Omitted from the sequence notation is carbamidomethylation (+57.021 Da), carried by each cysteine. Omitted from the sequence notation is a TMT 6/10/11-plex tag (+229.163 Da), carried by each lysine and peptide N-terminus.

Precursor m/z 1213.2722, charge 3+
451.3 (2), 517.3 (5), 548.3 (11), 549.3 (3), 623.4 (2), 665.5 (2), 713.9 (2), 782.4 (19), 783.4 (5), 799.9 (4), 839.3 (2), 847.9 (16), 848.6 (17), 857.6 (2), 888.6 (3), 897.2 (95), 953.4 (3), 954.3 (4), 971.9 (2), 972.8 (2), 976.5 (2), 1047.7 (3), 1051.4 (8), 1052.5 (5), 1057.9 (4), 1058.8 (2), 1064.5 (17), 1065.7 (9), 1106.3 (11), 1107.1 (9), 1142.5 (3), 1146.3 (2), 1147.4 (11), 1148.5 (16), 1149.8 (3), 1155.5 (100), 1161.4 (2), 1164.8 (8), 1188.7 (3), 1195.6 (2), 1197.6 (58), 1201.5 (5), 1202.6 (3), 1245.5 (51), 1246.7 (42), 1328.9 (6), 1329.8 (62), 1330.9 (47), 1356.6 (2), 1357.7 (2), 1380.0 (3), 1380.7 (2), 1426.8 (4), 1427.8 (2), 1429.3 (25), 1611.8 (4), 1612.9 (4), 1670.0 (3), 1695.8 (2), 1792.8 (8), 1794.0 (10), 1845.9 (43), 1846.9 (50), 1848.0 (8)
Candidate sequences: {"APQQQPPPQQPPPPQPPPQQPPPPPSYS[Phospho]PAR": 0.80, "APQQQPPPQQPPPPQPPPQQPPPPPS[Phospho]YSPAR": 0.15}
Ions assigned, assuming the first: {"y8": 954.3, "y9": 1051.4, "y10": 1148.5, "y11": 1245.5, "y11++": 623.4, "y15": 1695.8, "y15++": 848.6, "y16": 1792.8, "y16++": 897.2, "y21++": 1155.5, "b5": 782.4, "b7": 976.5, "b9": 1201.5, "b10": 1329.8, "b11": 1426.8, "b15": 1845.9, "b16++": 971.9, "b20++": 1197.6, "y9-H3PO4": 953.4, "y11-H3PO4": 1147.4, "y12-NH3": 1356.6, "y16-H3PO4++": 847.9, "y29-H2O++": 1611.8, "y21-H3PO4++ or y20++": 1106.3, "b5 isotope": 783.4, "y9 isotope": 1052.5, "b9 isotope": 1202.6, "y11 isotope": 1246.7, "b10 isotope": 1330.9, "b11 isotope": 1427.8, "b15 isotope": 1846.9}

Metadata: The sample originates from Homo sapiens. Experimental condition: strain: HEK293T; material: cells; extract: phosphopeptide enrichment (Fe-NTA); fraction: 5. enzyme=trypsin. Instrument: Orbitrap Fusion Lumos; fragmentation: CID. Fragments were measured at unit resolution, so match them within 0.5 m/z.